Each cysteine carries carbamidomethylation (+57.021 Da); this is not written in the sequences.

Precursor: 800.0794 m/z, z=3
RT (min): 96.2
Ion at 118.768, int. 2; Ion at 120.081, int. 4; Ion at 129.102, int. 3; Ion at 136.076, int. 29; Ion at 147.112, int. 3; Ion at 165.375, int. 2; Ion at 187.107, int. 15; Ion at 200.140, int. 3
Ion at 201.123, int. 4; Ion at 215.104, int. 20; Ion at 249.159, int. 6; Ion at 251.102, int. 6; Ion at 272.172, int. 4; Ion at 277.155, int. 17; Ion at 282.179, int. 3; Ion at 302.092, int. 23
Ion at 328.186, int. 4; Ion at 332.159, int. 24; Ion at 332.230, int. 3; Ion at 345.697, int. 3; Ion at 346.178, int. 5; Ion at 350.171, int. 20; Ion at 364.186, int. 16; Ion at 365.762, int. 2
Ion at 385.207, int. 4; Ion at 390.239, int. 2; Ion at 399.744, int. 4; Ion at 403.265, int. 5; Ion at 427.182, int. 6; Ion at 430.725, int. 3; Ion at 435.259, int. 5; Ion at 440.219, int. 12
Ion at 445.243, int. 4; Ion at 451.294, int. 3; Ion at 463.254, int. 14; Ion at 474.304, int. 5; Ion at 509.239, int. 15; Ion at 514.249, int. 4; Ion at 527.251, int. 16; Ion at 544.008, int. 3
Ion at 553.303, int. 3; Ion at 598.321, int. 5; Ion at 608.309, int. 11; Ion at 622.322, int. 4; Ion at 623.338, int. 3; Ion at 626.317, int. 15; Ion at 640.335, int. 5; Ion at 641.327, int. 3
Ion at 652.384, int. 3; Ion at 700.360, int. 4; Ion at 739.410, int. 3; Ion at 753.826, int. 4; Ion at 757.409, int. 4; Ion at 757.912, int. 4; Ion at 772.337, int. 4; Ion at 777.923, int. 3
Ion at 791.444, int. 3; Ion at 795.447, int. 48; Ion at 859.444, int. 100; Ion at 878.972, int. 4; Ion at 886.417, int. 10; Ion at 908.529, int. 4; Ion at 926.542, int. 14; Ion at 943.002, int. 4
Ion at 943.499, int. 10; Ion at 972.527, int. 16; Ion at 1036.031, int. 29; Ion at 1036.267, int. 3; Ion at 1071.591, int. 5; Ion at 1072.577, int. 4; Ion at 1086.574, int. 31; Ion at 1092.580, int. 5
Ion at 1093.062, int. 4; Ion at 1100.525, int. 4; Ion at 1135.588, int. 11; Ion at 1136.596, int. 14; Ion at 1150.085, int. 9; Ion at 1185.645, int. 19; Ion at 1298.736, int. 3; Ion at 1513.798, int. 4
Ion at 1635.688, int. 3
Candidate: VDIGEEELSQIVCGAPNIAAGKK (prob. 0.99)
Elemental formula: C102H172N28O36S; Theoretical neutral mass: 2397.2210 Da; Precursor error: -1.9 ppm; Explained intensity: 27%; Cleavages seen: 17 of 22; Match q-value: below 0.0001
Fragment matches: 1086.574 -> y_11, 1036.031 -> y_20++, 215.104 -> b_2, 1185.645 -> y_12, 187.107 -> a_2, 926.542 -> y_10, 1150.085 -> y_22++, 1092.580 -> y_21++, 403.265 -> y_4, 474.304 -> y_5, 435.259 -> y_9++, 385.207 -> b_4, 514.249 -> b_5, 943.002 -> y_18++, 328.186 -> b_3, 757.912 -> y_15++ isotope, 1100.525 -> b_10, 1513.798 -> y_15, 772.337 -> b_7, 399.744 -> y_8++, 757.409 -> y_15++, 1298.736 -> y_13, 332.230 -> y_3, 129.102 -> y_1-H2O, 147.112 -> y_1

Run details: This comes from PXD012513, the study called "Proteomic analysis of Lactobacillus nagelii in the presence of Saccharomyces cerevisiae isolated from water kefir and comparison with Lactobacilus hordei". Recorded for this sample: organism: Liquorilactobacillus hordei; strain: TMW 1.1822; material: whole culture cells; treatment: none (single culture); time: 10 hour; medium: water kefir medium. Digested with trypsin. Acquisition: HCD on Q Exactive HF.